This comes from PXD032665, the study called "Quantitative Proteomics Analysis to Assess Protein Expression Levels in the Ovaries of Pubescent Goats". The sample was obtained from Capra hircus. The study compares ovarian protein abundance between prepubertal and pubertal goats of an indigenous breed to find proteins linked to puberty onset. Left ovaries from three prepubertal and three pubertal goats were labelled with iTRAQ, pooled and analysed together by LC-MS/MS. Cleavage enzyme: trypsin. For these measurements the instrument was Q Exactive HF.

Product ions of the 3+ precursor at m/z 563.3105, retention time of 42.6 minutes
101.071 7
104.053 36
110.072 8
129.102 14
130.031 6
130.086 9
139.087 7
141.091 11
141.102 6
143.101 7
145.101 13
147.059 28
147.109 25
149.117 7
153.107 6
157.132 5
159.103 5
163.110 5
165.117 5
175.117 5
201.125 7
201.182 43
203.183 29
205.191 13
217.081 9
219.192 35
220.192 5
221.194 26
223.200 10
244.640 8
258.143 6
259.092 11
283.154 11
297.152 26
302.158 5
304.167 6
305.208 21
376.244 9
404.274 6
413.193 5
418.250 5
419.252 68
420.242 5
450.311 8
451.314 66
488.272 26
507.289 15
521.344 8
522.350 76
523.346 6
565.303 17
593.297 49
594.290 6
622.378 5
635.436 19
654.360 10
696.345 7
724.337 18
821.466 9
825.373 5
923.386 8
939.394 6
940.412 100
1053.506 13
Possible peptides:
1. (+304.21)-NC(+71.04)MTDLLAK(+304.21) (90%)
Modifications: an iTRAQ 8-plex tag on the N-terminus, propionamide on C2 and an iTRAQ 8-plex tag on K9; Molecular formula: C58[13C]14H126N18[15N]2O21S2; Share of listed intensity explained: 47%; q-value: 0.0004; Order not shown by the fragments: none
Identified fragments: 940.412 -> b5; 522.350 -> y2; 419.252 -> b1; 451.314 -> y1; 593.297 -> b2; 104.053 -> immonium M; 305.208 -> intact tag; 635.436 -> y3; 724.337 -> b3; 565.303 -> a2; 217.081 -> internal-TD; 923.386 -> b5-NH3; 696.345 -> a3; 825.373 -> b4